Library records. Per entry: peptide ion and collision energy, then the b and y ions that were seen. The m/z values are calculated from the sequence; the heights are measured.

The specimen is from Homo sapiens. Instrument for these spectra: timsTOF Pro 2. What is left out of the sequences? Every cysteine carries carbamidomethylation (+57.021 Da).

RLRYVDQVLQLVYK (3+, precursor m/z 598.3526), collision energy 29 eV
1) 515.793 / 100.0 b(8)^2
2) 402.230 / 77.4 b(6)^2
3) 409.245 / 72.6 y(3)
4) 692.907 / 70.0 b(11)^2
5) 636.365 / 62.1 b(10)^2
6) 310.176 / 50.5 y(2)
7) 572.335 / 50.5 b(9)^2
8) 762.433 / 50.0 y(12)^2
9) 426.294 / 40.0 b(3)
10) 466.259 / 34.7 b(7)^2
11) 990.598 / 33.2 y(8)
12) 742.441 / 32.1 b(12)^2
13) 931.511 / 28.4 b(7)
14) 803.452 / 19.5 b(6)

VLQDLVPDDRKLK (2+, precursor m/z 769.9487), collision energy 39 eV
1) 569.329 / 100.0 b(5)
2) 1198.679 / 100.0 y(10)
3) 774.447 / 95.0 y(6)
4) 456.245 / 74.4 b(4)
5) 668.398 / 74.4 b(6)
6) 659.420 / 62.8 y(5)
7) 970.568 / 59.5 y(8)
8) 341.218 / 57.9 b(3)
9) 871.500 / 56.2 y(7)
10) 544.393 / 47.1 y(4)
11) 1083.652 / 41.3 y(9)
12) 880.477 / 38.8 b(8)
13) 1392.785 / 32.2 b(12)
14) 1326.738 / 9.9 y(11)

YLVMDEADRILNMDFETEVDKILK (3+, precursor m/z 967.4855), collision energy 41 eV
1) 1040.043 / 100.0 y(17)^2
2) 1075.562 / 93.3 y(18)^2
3) 1263.117 / 91.9 y(21)^2
4) 717.358 / 82.4 b(12)^2
5) 611.340 / 79.7 y(10)^2
6) 260.197 / 77.7 y(2)
7) 668.853 / 77.7 y(11)^2
8) 1369.193 / 73.6 y(23)^2
9) 501.376 / 70.3 y(4)
10) 373.281 / 68.3 y(3)
11) 840.392 / 66.9 b(14)^2
12) 616.403 / 64.8 y(5)
13) 376.223 / 54.1 b(3)
14) 277.155 / 52.7 b(2)
15) 937.397 / 52.7 b(8)
16) 1221.672 / 48.0 y(10)
17) 1206.582 / 35.1 b(10)
18) 945.562 / 34.4 y(8)
19) 1197.597 / 32.4 y(20)^2
20) 1319.666 / 32.4 b(11)
21) 1074.604 / 24.3 y(9)
22) 844.514 / 23.6 y(7)

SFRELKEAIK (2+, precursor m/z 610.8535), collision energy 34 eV
1) 1074.594 / 100.0 b(9)
2) 588.372 / 74.5 y(5)
3) 331.234 / 70.2 y(3)
4) 761.430 / 64.6 b(6)
5) 961.510 / 63.8 b(8)
6) 830.498 / 56.7 y(7)
7) 890.473 / 51.1 b(7)
8) 633.336 / 31.2 b(5)
9) 986.599 / 7.8 y(8)

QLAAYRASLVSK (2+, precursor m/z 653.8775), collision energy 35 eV
1) 333.213 / 100.0 y(3)
2) 446.297 / 99.1 y(4)
3) 703.389 / 97.3 b(6)
4) 994.568 / 91.8 y(9)
5) 1065.605 / 89.1 y(10)
6) 234.145 / 74.6 y(2)
7) 533.329 / 72.7 y(5)
8) 1160.642 / 72.7 b(11)
9) 1178.689 / 64.6 y(11)
10) 974.542 / 62.7 b(9)
11) 760.468 / 61.8 y(7)
12) 384.224 / 53.6 b(4)
13) 604.366 / 52.7 y(6)
14) 923.531 / 24.5 y(8)
15) 1073.610 / 10.9 b(10)

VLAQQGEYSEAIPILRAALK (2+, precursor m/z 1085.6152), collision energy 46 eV
1) 260.197 / 100.0 y(2)
2) 994.677 / 77.1 y(9)
3) 881.593 / 75.4 y(8)
4) 889.441 / 63.6 b(8)
5) 1105.516 / 54.2 b(10)
6) 1289.637 / 53.4 b(12)
7) 1281.789 / 19.5 y(12)

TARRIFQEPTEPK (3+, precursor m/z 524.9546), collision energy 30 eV
1) 665.349 / 100.0 b(11)^2
2) 501.778 / 78.1 b(8)^2
3) 373.227 / 50.0 b(6)^2
4) 600.828 / 46.0 b(10)^2
5) 244.166 / 45.4 y(2)
6) 745.447 / 39.2 b(6)
7) 550.304 / 34.3 b(9)^2
8) 975.478 / 27.5 y(8)
9) 474.256 / 19.8 y(4)
10) 571.309 / 17.3 y(5)
11) 1002.548 / 15.7 b(8)
12) 713.875 / 14.5 b(12)^2
13) 828.410 / 11.4 y(7)

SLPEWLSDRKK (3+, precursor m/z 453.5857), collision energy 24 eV
1) 579.817 / 100.0 y(9)^2
2) 531.291 / 81.7 y(8)^2
3) 466.769 / 47.1 y(7)^2
4) 746.452 / 35.3 y(6)
5) 636.359 / 34.0 y(10)^2
6) 431.309 / 31.7 y(3)
7) 546.336 / 27.2 y(4)
8) 932.531 / 26.9 y(7)
9) 633.368 / 22.8 y(5)
10) 1061.574 / 4.2 y(8)